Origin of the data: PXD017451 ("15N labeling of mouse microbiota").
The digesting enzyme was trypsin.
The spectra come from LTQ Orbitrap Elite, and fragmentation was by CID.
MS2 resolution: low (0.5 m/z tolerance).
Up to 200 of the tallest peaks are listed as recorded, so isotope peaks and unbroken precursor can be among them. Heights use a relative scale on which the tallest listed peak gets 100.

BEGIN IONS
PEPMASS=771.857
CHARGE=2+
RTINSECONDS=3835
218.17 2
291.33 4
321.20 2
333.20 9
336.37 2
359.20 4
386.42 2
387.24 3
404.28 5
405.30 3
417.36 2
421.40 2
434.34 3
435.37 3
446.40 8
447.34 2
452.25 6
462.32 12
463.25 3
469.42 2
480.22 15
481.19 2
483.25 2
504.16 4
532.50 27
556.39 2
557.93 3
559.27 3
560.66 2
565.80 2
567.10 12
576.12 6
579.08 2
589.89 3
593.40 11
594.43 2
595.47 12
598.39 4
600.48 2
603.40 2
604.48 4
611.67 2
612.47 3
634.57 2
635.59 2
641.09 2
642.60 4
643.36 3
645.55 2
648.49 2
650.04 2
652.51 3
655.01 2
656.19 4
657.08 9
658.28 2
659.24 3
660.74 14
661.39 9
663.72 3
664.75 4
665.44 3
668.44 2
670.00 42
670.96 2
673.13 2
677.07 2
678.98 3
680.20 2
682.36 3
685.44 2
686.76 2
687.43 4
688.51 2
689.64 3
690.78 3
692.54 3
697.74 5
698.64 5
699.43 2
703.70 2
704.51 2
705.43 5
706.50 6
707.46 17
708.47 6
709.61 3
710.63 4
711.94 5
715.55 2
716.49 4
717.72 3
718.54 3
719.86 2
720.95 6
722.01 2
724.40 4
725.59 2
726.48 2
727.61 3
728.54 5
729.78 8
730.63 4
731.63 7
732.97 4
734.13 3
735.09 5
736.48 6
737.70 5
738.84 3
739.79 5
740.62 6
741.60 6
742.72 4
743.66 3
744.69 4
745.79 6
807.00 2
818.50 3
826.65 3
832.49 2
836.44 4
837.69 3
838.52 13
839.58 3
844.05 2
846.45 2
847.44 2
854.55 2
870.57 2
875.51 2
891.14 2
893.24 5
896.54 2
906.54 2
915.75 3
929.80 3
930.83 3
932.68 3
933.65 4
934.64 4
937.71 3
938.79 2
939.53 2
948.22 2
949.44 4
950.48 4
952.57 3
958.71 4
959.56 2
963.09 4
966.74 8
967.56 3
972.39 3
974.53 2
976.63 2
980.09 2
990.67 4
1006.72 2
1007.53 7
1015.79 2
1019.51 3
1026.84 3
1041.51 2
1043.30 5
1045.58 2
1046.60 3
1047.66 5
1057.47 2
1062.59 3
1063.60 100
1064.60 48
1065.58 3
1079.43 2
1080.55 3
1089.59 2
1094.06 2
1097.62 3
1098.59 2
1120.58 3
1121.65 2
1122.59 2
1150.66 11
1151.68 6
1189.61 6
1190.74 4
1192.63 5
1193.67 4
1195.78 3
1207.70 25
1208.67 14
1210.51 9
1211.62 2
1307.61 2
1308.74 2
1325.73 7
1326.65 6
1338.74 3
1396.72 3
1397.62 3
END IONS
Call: GFMGSPQMNFLDAK, probability 0.99
Elemental formula: C68H103N17O20S2
Share of listed intensity explained: 49%
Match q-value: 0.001
Peptide ends: one end was not made by the enzyme
Residues the ladder does not order: G1-F2, P6-Q7
Fragment annotation: 218.17 y2, 333.20 y3, 446.40 y4, 593.40 y5, 707.46 y6, 838.52 y7, 1063.60 y9, 532.50 y9(2+), 1150.66 y10, 1207.70 y11, 1338.74 y12, 670.00 y12(2+), 480.22 b5, 705.43 b7, 836.44 b8, 1097.62 b10, 1210.51 b11, 1325.73 b12, 1396.72 b13, 1045.58 y9-H2O, 1046.60 y9-NH3, 567.10 y10-H2O(2+), 1189.61 y11-H2O, 595.47 y11-H2O(2+), 462.32 b5-H2O, 687.43 b7-H2O, 1080.55 b10-NH3, 1192.63 b11-H2O, 1307.61 b12-H2O, 452.25 a5, 447.34 y4 iso1, 463.25 b5-H2O iso1, 481.19 b5 iso1, 594.43 y5 iso1, 688.51 b7-H2O iso1, 708.47 y6 iso1, 839.58 y7 iso1, 1064.60 y9 iso1, 1098.59 b10 iso1, 1151.68 y10 iso1, 1190.74 y11-H2O iso1, 1208.67 y11 iso1, 1211.62 b11 iso1, 1308.74 b12-H2O iso1, 1326.65 b12 iso1, 1397.62 b13 iso1